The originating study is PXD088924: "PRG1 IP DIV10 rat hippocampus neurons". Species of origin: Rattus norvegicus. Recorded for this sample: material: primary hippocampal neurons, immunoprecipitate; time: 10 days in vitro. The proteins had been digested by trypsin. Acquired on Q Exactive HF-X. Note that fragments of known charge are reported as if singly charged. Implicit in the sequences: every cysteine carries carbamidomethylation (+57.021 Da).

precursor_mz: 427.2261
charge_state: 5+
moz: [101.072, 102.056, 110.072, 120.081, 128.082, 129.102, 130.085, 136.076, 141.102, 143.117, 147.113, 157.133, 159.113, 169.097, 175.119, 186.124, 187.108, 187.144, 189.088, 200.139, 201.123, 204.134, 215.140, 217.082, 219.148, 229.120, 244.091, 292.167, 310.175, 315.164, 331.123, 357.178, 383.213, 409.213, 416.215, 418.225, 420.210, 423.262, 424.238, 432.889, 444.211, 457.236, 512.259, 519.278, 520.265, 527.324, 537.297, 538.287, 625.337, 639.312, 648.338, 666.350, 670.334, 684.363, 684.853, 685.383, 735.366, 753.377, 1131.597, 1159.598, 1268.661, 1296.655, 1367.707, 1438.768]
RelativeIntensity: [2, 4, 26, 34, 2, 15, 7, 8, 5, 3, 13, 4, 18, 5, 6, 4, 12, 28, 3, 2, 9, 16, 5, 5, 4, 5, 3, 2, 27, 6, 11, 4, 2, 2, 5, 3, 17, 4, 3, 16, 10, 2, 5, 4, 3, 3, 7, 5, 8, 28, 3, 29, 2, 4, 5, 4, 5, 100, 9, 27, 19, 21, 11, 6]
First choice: ERPHEGTRPVHAVFVSEGK, almost certain, 99%
Modified residues: none | Molecular formula: C93H146N30O28 | Monoisotopic mass: 2131.0923 Da | Mass error: +0.9 ppm | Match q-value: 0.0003 | From protein: Coronin-1A (Coro1a, Q91ZN1) | Location: 215-233 | Organism: Rattus norvegicus | Observed mass: 2131.094 Da
Peak identities:
102.056	a1+
110.072	H immonium
120.081	F immonium
129.102	y1-H2O+
130.085	y1-NH3+
147.113	y1+
186.124	y2-H2O+
187.108	y2-NH3+
204.134	y2+
315.164	y3-H2O+
383.213	y7++
420.210	y4+
432.889	b11+++
519.278	y5+
520.265	b4+
538.287	y15+++
648.338	y6-H2O+
666.350	y6+
1131.597	a10+
1159.598	b10+
1268.661	a11+
1296.655	b11+
1367.707	b12+